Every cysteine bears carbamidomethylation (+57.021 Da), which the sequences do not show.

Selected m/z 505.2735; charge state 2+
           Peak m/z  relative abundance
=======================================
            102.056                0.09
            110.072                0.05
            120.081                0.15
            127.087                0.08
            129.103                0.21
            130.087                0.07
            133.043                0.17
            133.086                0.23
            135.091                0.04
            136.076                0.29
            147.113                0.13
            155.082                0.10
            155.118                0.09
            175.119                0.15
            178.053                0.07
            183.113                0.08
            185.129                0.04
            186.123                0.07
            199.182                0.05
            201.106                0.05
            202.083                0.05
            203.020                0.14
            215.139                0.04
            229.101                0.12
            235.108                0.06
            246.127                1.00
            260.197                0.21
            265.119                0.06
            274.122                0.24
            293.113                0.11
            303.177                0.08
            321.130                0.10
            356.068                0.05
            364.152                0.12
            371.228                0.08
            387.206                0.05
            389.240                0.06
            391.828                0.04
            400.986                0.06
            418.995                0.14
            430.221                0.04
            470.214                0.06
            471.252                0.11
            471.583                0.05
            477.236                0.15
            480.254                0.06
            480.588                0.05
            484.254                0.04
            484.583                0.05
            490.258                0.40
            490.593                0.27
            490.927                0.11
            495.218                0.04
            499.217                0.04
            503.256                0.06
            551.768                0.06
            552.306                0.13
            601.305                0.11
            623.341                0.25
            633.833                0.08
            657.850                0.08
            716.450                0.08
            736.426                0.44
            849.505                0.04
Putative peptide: CLIAYELK [99%]
Mods: only the fixed ones
Elemental formula: C46H76N10O13S
Precursor error: +1.0 ppm
Explained intensity: 51%
Backbone bonds with an ion: 7 of 7
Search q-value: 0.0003
Neutral mass: 1008.532 Da
Order not shown by the fragments: none
Fragment annotation:
| m/z | ion |
|---|---|
| 147.11 | y1 |
| 260.20 | y2 |
| 389.24 | y3 |
| 552.31 | y4 |
| 623.34 | y5 |
| 736.43 | y6 |
| 849.51 | y7 |
| 274.12 | b2 |
| 387.21 | b3 |
| 129.10 | y1-H2O |
| 130.09 | y1-NH3 |
| 371.23 | y3-H2O |
| 133.04 | a1 |
| 246.13 | a2 |
| 185.13 | internal IA |
| 235.11 | internal AY |
| 265.12 | internal YE-CO |
| 293.11 | internal YE |
| 364.15 | internal AYE |
| 477.24 | internal IAYE |
| 102.06 | immonium E |
| 136.08 | immonium Y |

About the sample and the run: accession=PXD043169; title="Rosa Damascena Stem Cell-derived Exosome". The sample is from Rosa x damascena. Proteomic profiling of exosomes derived from Rosa damascena stem cells. Exosome proteins were separated by SDS-PAGE and the gel was cut into molecular-weight fractions that were digested and analysed by LC-MS/MS. Sample details: material: stem cell-derived exosome; extract: SDS-PAGE in-gel tryptic digest. Protease: trypsin. MS instrument: Q Exactive.